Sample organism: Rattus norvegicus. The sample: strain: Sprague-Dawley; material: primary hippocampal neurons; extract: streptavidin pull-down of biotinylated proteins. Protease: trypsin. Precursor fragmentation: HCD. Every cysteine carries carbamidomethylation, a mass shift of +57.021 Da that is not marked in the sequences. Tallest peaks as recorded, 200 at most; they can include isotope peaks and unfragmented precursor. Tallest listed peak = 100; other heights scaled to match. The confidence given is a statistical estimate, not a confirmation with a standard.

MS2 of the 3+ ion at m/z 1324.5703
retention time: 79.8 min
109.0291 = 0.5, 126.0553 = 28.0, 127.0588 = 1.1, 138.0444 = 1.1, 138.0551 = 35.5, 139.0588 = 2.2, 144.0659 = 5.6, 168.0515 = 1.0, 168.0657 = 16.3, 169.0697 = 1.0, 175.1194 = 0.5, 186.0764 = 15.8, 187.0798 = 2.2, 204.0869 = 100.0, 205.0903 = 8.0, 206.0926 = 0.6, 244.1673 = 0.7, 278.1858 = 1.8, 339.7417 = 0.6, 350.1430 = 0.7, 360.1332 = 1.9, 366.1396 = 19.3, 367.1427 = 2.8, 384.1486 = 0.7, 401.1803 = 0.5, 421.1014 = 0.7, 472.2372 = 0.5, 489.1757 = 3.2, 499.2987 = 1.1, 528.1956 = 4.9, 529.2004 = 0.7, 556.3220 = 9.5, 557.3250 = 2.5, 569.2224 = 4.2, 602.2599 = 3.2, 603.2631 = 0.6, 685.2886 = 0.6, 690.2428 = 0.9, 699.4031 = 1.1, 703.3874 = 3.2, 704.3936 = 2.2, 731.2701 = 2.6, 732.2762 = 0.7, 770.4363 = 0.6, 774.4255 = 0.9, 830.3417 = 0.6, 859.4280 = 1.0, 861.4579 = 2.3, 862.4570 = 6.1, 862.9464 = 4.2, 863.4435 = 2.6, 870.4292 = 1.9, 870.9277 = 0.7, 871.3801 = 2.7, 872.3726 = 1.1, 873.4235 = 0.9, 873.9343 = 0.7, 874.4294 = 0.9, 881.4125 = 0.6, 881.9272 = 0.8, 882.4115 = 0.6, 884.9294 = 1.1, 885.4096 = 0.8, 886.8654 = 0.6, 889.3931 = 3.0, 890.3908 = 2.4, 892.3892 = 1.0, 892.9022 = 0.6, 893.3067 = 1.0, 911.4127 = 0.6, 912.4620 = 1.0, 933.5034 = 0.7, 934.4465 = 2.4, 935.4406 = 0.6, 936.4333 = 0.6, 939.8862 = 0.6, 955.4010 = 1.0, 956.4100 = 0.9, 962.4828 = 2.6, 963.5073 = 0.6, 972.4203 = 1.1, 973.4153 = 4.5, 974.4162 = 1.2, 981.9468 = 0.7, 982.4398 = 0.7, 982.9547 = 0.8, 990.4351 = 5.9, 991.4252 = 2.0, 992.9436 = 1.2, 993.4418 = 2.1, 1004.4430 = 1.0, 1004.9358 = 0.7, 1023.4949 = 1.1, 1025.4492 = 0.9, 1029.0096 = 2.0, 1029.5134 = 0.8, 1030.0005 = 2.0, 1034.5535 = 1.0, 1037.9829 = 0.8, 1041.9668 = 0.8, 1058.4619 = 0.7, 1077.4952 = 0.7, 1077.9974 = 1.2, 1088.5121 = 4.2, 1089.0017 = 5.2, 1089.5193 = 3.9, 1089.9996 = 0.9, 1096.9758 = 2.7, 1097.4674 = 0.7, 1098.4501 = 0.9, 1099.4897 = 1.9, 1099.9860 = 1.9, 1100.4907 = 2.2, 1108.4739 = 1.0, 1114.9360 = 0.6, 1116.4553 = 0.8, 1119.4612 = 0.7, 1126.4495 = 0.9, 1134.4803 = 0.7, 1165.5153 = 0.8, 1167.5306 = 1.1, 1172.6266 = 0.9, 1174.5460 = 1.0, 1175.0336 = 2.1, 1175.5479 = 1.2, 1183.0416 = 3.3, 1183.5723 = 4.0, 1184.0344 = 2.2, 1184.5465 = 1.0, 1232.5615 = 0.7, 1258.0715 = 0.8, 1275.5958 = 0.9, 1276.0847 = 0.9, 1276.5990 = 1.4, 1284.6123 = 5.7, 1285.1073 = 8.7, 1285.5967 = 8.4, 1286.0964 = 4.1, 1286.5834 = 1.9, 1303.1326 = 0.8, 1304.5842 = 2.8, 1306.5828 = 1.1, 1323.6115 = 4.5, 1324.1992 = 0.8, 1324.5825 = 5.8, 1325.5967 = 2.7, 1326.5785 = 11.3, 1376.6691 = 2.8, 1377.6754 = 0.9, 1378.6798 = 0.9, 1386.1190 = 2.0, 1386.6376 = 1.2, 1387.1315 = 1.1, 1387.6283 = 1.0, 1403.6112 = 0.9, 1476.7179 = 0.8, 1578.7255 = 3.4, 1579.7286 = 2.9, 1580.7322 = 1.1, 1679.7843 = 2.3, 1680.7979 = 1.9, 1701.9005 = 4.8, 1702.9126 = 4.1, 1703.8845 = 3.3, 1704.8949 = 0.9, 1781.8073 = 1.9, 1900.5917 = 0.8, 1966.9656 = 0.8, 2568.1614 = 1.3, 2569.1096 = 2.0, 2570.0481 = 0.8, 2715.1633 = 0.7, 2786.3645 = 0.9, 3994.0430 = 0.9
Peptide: not identified